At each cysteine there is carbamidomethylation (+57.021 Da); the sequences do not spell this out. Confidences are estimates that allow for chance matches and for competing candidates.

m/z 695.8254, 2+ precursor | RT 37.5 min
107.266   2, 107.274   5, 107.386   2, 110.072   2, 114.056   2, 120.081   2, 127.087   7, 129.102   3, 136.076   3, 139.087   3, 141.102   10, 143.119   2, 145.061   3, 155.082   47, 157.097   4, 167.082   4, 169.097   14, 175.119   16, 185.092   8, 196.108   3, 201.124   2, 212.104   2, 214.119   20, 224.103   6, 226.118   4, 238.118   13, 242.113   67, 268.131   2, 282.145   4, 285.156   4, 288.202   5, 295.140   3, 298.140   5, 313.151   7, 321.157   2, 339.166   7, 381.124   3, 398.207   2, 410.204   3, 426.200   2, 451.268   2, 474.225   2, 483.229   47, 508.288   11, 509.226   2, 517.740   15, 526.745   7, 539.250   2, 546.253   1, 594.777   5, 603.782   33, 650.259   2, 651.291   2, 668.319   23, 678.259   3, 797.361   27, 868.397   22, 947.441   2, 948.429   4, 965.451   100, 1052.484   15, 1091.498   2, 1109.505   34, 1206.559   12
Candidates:
1. [+42.0106]-AAPGSPAECGYIR | 99%
Mods: acetylation on the N-terminus
Formula: C59H91N17O20S
Calculated mass: 1389.6347 Da
Mass error: +1.1 ppm
Intensity explained: 89%
Cleavages seen: 12 of 12
Neutral mass: 1389.636 Da
Order not shown by the fragments: none
Ions assigned: 114.056 (b1) | 127.087 (PG-28 internal) | 136.076 (imm. Y) | 141.102 (AP-28 internal) | 145.061 (GS internal) | 155.082 (PG internal) | 157.097 (a2) | 167.082 (b2-18) | 169.097 (AP internal) | 175.119 (y1) | 185.092 (b2) | 224.103 (PGS-18 internal) | 226.118 (APG internal) | 242.113 (PGS internal) | 282.145 (b3) | 288.202 (y2) | 298.140 (PAE internal) | 313.151 (APGS internal) | 321.157 (b4-18) | 339.166 (b4) | 381.124 (CGY internal) | 410.204 (PGSPA internal) | 426.200 (b5) | 451.268 (y3) | 474.225 (y8-18^2) | 483.229 (y8^2) | 508.288 (y4) | 517.740 (y9-18^2) | 526.745 (y9^2) | 539.250 (PGSPAE internal) | 546.253 (y10-18^2) | 594.777 (y11-18^2) | 603.782 (y11^2) | 651.291 (y5-17) | 668.319 (y5) | 678.259 (PAECGY internal) | 797.361 (y6) | 868.397 (y7) | 947.441 (y8-18) | 948.429 (y8-17) | 965.451 (y8) | 1052.484 (y9) | 1091.498 (y10-18) | 1109.505 (y10) | 1206.559 (y11)

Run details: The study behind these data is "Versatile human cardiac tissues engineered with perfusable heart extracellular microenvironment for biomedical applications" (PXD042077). The biological source of the sample is Sus scrofa domesticus. The sample: material: decellularized heart extracellular matrix hydrogel. The digest was prepared with trypsin. The spectra come from Q Exactive HF, and fragmentation was by HCD.